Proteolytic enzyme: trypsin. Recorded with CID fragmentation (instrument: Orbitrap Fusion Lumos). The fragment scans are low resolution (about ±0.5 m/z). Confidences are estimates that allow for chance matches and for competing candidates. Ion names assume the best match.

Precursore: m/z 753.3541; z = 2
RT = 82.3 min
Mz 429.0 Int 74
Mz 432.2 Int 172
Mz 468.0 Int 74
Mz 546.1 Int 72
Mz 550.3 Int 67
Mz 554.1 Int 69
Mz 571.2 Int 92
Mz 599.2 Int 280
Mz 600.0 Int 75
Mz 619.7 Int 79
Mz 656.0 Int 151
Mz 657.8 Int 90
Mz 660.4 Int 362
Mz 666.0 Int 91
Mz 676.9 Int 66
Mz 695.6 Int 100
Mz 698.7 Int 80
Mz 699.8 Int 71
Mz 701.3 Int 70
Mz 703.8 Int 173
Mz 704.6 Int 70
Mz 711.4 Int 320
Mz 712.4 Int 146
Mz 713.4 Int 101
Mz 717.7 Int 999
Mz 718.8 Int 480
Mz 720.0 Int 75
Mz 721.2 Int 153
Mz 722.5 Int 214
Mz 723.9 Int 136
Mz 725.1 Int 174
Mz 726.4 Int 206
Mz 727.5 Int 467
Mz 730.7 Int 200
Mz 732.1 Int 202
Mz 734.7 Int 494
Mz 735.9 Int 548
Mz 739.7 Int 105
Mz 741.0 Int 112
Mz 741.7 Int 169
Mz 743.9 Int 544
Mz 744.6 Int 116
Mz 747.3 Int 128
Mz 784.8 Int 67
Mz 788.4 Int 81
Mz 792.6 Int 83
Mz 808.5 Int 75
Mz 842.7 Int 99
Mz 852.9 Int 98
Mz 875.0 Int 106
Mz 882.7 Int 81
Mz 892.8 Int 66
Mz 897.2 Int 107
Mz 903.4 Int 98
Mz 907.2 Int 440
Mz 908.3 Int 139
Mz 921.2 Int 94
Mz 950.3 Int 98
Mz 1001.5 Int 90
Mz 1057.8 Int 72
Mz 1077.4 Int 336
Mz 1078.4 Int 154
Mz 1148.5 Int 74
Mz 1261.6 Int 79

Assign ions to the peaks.
y3 +WAR 432.2
y6 +SDL 747.3
y7 +C(cam) 907.2
y9 +GL 1077.4
y12++ +DLE 717.7
b4 429.0
b6 +GL 599.2
b5-H2O 468.0
a6 571.2
y5 or y11++ 660.4
precursor-H2O++ 743.9
y7 isotope 908.3
y9 isotope 1078.4

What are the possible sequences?
ADLEGLC(cam)SDLWAR 0.99

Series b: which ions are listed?
b4 and b6.